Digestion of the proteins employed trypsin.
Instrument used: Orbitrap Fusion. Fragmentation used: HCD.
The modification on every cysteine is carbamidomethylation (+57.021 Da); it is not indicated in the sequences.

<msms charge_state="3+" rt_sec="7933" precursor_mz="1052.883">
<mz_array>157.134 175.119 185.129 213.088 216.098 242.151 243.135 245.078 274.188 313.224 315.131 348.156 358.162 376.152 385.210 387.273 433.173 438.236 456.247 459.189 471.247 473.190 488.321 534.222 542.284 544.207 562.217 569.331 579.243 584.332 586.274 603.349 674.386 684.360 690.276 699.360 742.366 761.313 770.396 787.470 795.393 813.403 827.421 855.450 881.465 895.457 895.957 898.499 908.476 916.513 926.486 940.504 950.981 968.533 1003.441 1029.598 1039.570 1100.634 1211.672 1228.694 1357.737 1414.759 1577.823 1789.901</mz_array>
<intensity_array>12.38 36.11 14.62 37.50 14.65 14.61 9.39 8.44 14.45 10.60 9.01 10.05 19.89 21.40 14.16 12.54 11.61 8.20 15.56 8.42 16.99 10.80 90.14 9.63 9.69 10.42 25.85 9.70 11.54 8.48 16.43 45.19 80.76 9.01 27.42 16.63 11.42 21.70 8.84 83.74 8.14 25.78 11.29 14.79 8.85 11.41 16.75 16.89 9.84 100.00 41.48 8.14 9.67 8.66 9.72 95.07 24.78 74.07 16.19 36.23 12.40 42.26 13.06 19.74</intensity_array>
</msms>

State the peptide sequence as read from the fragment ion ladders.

The precursor is at m/z 1052.883, its charge is 3+, and its neutral mass is 3155.627 Da.

y series, reading in from the C-terminus, initial value water plus a proton (19.018):
y1 175.119: +156.101 = R
y2 274.188: +99.069 = V
y3 387.273: +113.085 = L/I
y4 488.321: +101.048 = T
y5 603.349: +115.028 = D
y6 674.386: +71.037 = A
y7 787.470: +113.084 = L/I
y8 916.513: +129.043 = E
y9 1029.598: +113.085 = L/I
y10 1100.634: +71.036 = A
y11 1228.694: +128.060 = Q
y12 1357.737: +129.043 = E
y13 1414.759: +57.022 = G
y14 1577.823: +163.064 = Y
y16 1789.901: +212.078 = a gap, perhaps D + P
End of the y ladder to MH+: 1366.73 = residues not identified by this step

Reading from the N-terminal end, the b series starts at a proton (1.007):
b2 185.129: +184.122 = a gap, perhaps A + L/I
b3 242.151: +57.022 = G
b5 456.247: +214.096 = a gap, perhaps D + V
b6 569.331: +113.084 = L/I
b7 684.360: +115.029 = D
b8 813.403: +129.043 = E
b9 926.486: +113.083 = L/I
b10 1039.570: +113.084 = L/I

From b 1039.570, y 1789.901 and the neutral mass: 328.17 = residues not identified by this step

Together the steps give [gap 184.122]G[gap 214.096]LDELL[gap 328.17][gap 212.078]YGEQALELADTLVR, with each open stretch written as its mass. L is written for L/I.

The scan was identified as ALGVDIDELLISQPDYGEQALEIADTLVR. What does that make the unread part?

184.122: AL, 184.121 by calculation
214.096: VD, 214.095 by calculation
328.17: ISQ, 328.175 by calculation
212.078: PD, 212.080 by calculation
Peptide mass: 3155.624 Da (calculated).

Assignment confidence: secure, 99%
Assigned peaks: 175.119 = y1, 274.188 = y2, 387.273 = y3, 488.321 = y4, 603.349 = y5, 674.386 = y6, 787.470 = y7, 916.513 = y8, 1029.598 = y9, 1100.634 = y10, 1228.694 = y11, 1357.737 = y12, 1414.759 = y13, 1577.823 = y14, 1789.901 = y16, 895.457 = y16 2+, 185.129 = b2, 242.151 = b3, 456.247 = b5, 569.331 = b6, 684.360 = b7, 813.403 = b8, 926.486 = b9, 1039.570 = b10, 898.499 = y8-H2O, 1211.672 = y11-NH3, 438.236 = b5-H2O, 795.393 = b8-H2O, 908.476 = b9-H2O, 157.134 = a2, 213.088 = int PD, 216.098 = int SQ, 243.135 = int EL, 245.078 = int DE, 315.131 = int GEQ, 358.162 = int IDE, 376.152 = int PDY, 385.210 = int LGVD, 433.173 = int PDYG, 471.247 = int IDEL, 473.190 = int DIDE, 562.217 = int PDYGE, 690.276 = int PDYGEQ, 895.957 = y16 2+ M+1